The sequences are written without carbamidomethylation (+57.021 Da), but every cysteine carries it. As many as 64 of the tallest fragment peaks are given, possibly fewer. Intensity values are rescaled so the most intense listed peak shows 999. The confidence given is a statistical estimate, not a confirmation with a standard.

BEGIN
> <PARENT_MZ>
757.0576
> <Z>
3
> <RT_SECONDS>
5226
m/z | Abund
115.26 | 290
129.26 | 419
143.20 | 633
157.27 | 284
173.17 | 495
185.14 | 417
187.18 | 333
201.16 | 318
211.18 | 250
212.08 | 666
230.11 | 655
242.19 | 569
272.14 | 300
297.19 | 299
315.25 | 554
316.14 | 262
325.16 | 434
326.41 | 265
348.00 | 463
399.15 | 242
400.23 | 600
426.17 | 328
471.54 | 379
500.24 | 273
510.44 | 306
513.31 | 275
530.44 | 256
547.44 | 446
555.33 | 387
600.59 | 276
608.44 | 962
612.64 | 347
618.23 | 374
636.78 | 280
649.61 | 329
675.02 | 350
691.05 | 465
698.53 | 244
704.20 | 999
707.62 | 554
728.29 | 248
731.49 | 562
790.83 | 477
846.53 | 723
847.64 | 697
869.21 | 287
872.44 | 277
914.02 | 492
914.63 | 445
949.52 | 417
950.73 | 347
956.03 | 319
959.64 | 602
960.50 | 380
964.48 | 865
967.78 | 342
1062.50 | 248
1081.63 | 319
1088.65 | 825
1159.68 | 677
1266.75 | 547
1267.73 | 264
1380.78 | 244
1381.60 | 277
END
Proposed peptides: {"AASLTMDTVLGEMELVHAGPVK": "99%"}
Monoisotopic mass: 2268.1494 Da
Explained intensity: 25%
Cleavages seen: 9 of 21
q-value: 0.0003
Neutral mass: 2268.151 Da
Interpreted peaks: 400.23: y_4 | 471.54: y_5 | 608.44: y_6 | 707.62: y_7 | 949.52: y_9 | 1266.75: y_12 | 790.83: y_15^2 | 143.20: b_2 | 230.11: b_3 | 129.26: y_1-H2O | 326.41: y_3-NH3 | 872.44: b_9-H2O | 115.26: a_2 | 1062.50: b_21^2 or y_10-H2O | 1267.73: y_12+i

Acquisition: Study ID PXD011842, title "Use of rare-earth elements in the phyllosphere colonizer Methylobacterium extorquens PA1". The biological source of the sample is Methylorubrum extorquens PA1. Digest: trypsin. The instrument in this experiment was Orbitrap Fusion; ions were fragmented by HCD. Low-resolution MS/MS; allow 0.5 m/z on fragment masses.